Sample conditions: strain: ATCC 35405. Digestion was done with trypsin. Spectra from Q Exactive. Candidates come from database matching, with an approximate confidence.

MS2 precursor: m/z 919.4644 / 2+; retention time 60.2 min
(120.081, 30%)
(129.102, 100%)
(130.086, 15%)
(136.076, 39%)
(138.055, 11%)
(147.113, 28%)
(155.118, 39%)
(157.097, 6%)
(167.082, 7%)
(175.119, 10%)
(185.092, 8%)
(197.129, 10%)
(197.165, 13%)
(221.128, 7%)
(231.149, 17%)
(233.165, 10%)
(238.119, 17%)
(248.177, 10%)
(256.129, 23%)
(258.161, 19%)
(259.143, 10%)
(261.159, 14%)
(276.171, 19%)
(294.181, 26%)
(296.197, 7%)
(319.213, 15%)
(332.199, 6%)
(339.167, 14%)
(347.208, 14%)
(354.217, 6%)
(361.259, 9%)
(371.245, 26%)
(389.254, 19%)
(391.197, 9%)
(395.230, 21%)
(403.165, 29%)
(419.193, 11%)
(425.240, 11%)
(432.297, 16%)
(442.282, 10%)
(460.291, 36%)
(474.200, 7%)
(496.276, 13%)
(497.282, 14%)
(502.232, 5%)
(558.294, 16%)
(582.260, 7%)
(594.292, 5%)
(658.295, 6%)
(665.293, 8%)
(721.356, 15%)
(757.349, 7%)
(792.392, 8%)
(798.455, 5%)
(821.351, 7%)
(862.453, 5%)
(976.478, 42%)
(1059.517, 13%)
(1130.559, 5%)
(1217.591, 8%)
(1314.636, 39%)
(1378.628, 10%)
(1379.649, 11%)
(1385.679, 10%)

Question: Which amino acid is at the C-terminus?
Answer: Lysine, symbol K.

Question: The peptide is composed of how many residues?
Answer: It contains 16 residues.

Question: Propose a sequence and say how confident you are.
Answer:
1) KFIAPSAM(ox)PSAYYTFK - near certain

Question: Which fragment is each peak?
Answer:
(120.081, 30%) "Imm-F"
(129.102, 100%) "y1-H2O"
(130.086, 15%) "y1-NH3"
(136.076, 39%) "Imm-Y"
(138.055, 11%) "n/a"
(147.113, 28%) "y1"
(155.118, 39%) "n/a"
(157.097, 6%) "internal PS-CO"
(167.082, 7%) "internal PS-H2O"
(175.119, 10%) "n/a"
(185.092, 8%) "internal PS"
(197.129, 10%) "n/a"
(197.165, 13%) "n/a"
(221.128, 7%) "n/a"
(231.149, 17%) "n/a"
(233.165, 10%) "internal FI-CO"
(238.119, 17%) "internal APS-H2O"
(248.177, 10%) "a2"
(256.129, 23%) "internal APS"
(258.161, 19%) "b2-H2O"
(259.143, 10%) "b2-NH3"
(261.159, 14%) "internal FI"
(276.171, 19%) "b2"
(294.181, 26%) "y2"
(296.197, 7%) "n/a"
(319.213, 15%) "n/a"
(332.199, 6%) "internal FIA"
(339.167, 14%) "n/a"
(347.208, 14%) "n/a"
(354.217, 6%) "n/a"
(361.259, 9%) "a3"
(371.245, 26%) "b3-H2O"
(389.254, 19%) "b3"
(391.197, 9%) "n/a"
(395.230, 21%) "y3"
(403.165, 29%) "internal PSAM(ox)"
(419.193, 11%) "internal PSAY"
(425.240, 11%) "n/a"
(432.297, 16%) "a4"
(442.282, 10%) "b4-H2O"
(460.291, 36%) "b4"
(474.200, 7%) "n/a"
(496.276, 13%) "n/a"
(497.282, 14%) "n/a"
(502.232, 5%) "n/a"
(558.294, 16%) "y4"
(582.260, 7%) "internal PSAYY"
(594.292, 5%) "n/a"
(658.295, 6%) "n/a"
(665.293, 8%) "n/a"
(721.356, 15%) "y5"
(757.349, 7%) "n/a"
(792.392, 8%) "y6"
(798.455, 5%) "b8-CH4SO"
(821.351, 7%) "n/a"
(862.453, 5%) "b8"
(976.478, 42%) "y8"
(1059.517, 13%) "y9-CH4SO"
(1130.559, 5%) "y10-CH4SO"
(1217.591, 8%) "y11-CH4SO"
(1314.636, 39%) "y12-CH4SO"
(1378.628, 10%) "y12"
(1379.649, 11%) "n/a"
(1385.679, 10%) "y13-CH4SO"

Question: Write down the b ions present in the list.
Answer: b2, b3, b4 and b8.

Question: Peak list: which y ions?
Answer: y1, y2, y3, y4, y5, y6, y8 and y12.